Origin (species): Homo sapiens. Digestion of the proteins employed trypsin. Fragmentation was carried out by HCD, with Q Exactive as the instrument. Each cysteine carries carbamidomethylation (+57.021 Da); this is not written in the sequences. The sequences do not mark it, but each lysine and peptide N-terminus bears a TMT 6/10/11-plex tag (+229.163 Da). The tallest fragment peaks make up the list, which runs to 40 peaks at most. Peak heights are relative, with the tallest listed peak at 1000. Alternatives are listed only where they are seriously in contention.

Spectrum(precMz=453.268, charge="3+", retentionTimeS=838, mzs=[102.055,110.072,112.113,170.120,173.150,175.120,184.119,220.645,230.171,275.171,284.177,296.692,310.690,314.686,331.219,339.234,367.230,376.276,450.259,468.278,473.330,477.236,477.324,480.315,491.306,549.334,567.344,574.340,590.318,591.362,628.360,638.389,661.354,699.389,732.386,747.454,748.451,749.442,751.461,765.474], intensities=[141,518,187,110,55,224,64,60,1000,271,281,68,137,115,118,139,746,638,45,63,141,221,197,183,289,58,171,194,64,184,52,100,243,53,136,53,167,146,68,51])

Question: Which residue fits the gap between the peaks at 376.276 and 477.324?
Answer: The residue matching the gap of 101.048 is threonine (T), residue mass 101.048.

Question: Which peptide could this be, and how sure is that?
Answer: HISAENTK, probability 99%

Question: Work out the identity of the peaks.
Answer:
102.06,immonium E
110.07,immonium H
184.12,b1++
230.17,intact tag
275.17,b3-H2O++
284.18,b3++
310.69,b4-H2O++
339.23,a1
367.23,b1
376.28,y1
477.32,y2
480.32,b2
549.33,b3-H2O
567.34,b3
574.34,y3-NH3
591.36,y3
638.39,b4

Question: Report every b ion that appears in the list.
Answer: b1, b2, b3 and b4.

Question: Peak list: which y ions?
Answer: y1, y2 and y3.

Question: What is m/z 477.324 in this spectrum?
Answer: The peak at m/z 477.324 is assigned to y2, which represents the last 2 residues (TK), charge 1+.